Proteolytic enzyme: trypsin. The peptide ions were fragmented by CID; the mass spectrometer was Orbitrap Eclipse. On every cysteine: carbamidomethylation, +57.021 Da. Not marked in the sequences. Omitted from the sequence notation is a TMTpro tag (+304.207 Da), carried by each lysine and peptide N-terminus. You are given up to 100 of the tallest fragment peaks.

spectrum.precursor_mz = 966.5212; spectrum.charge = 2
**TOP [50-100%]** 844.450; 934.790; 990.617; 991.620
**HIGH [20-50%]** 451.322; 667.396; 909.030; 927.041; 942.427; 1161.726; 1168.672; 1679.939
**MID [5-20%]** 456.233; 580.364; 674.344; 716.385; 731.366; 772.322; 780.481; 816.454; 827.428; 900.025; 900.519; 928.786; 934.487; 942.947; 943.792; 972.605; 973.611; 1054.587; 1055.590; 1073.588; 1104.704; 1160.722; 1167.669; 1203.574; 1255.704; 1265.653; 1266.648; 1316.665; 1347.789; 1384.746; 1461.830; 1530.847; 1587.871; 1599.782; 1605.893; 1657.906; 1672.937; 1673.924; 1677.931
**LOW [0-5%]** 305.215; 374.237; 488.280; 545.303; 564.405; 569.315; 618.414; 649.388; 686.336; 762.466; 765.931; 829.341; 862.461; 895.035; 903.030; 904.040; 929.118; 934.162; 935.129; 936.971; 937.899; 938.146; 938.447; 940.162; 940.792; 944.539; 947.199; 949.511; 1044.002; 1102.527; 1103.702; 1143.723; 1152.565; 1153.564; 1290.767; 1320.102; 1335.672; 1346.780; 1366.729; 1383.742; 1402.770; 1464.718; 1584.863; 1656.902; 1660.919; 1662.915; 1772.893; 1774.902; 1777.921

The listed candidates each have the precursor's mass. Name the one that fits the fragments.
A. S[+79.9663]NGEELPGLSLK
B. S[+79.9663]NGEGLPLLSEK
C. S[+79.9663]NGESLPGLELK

Candidate B: S[+79.9663]NGEGLPLLSEK. How many b and y ions match? 5 for A, 13 for B and 5 for C.

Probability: 0.99
Assignments: 305.215 (intact tag); 451.322 (y1); 488.280 (b2-98); 545.303 (b3-98); 580.364 (y2); 649.388 (y3-18); 667.396 (y3); 674.344 (b4-98); 731.366 (b5-98); 762.466 (y4-18); 772.322 (b4); 780.481 (y4); 829.341 (b5); 844.450 (b6-98); 942.427 (b6); 972.605 (y6-18); 990.617 (y6); 1054.587 (b8-98); 1055.590 (b8-98 M+1); 1103.702 (y7); 1152.565 (b8); 1153.564 (b8 M+1); 1160.722 (y8); 1167.669 (b9-98); 1265.653 (b9); 1346.780 (y10); 1383.742 (b11-98)